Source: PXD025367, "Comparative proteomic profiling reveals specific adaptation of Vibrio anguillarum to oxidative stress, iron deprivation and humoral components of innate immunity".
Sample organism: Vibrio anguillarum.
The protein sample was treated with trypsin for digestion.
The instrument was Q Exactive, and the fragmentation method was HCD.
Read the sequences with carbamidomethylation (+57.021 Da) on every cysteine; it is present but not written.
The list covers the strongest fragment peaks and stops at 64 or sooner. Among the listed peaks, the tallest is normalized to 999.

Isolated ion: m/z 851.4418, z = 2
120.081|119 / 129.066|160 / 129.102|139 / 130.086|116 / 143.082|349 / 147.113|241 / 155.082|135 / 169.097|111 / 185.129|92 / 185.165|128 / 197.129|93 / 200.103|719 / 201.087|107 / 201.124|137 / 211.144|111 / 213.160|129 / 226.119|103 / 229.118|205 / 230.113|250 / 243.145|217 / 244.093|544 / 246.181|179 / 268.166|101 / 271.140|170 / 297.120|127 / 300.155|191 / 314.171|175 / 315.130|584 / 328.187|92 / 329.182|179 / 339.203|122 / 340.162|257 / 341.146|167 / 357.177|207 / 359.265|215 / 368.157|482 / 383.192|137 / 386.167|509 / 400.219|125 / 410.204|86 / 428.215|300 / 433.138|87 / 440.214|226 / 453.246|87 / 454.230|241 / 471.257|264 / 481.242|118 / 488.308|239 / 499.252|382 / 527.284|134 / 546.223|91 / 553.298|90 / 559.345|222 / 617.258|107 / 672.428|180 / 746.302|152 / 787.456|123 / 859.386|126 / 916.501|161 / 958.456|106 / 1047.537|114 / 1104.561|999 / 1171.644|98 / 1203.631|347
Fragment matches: 129.07 int AG; 129.10 y1-H2O; 130.09 y1-NH3; 143.08 b2; 147.11 y1; 185.13 int LA; 185.17 int LV-CO; 200.10 b3; 201.09 int AE; 201.12 int DL-CO; 213.16 int LV; 229.12 int DL; 243.15 a4; 244.09 int GAD; 246.18 y2; 271.14 b4; 300.16 int ADL; 314.17 int LAE; 315.13 int AGAD; 328.19 int DLV; 357.18 int GADL; 359.27 y3; 368.16 b5-H2O; 386.17 b5; 433.14 int GMED; 471.26 a6; 481.24 b6-H2O; 488.31 y4; 499.25 b6; 559.35 y5; 672.43 y6; 787.46 y7; 916.50 y8; 1047.54 y9; 1104.56 y10; 1203.63 y11
Best match: AAGADLVGMEDLAELVK
ID confidence: very high, 99%
Mods: none
Precursor error: +2.1 ppm
Share of listed intensity explained: 70%
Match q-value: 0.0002
Protein match: Large ribosomal subunit protein uL1 (rplA, A0A191W0Z2)
Protein positions: 89-105
Taxon: Vibrio anguillarum
Residues the ladder does not order: none